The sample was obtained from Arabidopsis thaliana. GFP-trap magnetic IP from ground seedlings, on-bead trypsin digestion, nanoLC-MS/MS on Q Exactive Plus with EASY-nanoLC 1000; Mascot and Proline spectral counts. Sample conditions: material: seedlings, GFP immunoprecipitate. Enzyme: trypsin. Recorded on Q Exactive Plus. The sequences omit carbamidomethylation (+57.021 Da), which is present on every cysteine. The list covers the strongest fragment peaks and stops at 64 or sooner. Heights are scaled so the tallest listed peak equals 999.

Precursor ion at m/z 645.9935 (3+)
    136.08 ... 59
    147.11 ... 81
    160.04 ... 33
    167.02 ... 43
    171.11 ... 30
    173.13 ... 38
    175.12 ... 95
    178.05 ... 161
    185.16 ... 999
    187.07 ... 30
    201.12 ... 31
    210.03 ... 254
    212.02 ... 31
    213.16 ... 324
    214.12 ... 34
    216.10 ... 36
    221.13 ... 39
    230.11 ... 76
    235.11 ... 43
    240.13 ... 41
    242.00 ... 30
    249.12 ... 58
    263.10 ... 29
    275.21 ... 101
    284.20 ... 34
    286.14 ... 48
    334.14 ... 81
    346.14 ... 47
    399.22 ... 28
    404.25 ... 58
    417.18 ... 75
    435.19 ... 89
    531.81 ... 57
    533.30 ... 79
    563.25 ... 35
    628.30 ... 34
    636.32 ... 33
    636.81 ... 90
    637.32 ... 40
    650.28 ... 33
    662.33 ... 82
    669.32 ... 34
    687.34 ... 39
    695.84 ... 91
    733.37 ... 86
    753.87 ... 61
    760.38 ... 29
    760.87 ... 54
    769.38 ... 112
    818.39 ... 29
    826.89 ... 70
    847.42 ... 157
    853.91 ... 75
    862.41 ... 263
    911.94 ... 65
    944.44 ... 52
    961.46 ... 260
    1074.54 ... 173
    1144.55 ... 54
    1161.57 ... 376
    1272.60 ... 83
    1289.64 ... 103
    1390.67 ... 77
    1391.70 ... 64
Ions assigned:
m/z 147.11: y1
m/z 275.21: y2
m/z 404.25: y3
m/z 533.30: y4
m/z 662.33: y5
m/z 733.37: y6
m/z 847.42: y7
m/z 961.46: y8
m/z 1074.54: y9
m/z 1161.57: y10
m/z 1289.64: y11
m/z 1390.67: y12
m/z 695.84: y12++
m/z 769.38: y13++
m/z 826.89: y14++
m/z 862.41: y15++
m/z 911.94: y16++
m/z 213.16: b2
m/z 284.20: b3
m/z 399.22: b4
m/z 944.44: y8-NH3
m/z 1144.55: y10-NH3
m/z 1272.60: y11-NH3
m/z 636.32: y11-H2O++
m/z 636.81: y11-NH3++
m/z 687.34: y12-NH3++
m/z 760.38: y13-H2O++
m/z 760.87: y13-NH3++
m/z 185.16: a2
m/z 171.11: internal-VA
m/z 173.13: internal-SL-CO
m/z 187.07: internal-AD
m/z 201.12: internal-SL
m/z 216.10: internal-QS
m/z 221.13: internal-FT-CO
m/z 230.11: internal-TQ
m/z 235.11: internal-DF-CO
m/z 249.12: internal-FT
m/z 263.10: internal-DF
m/z 286.14: internal-VAD
m/z 334.14: internal-ADF
m/z 435.19: internal-ADFT
Best match: LVADFTQSLNNAEEEKK [99%]
Modified residues: none
Elemental formula: C83H134N22O31
Calculated mass: 1934.9585 Da
Order not fixed by the main ion series: none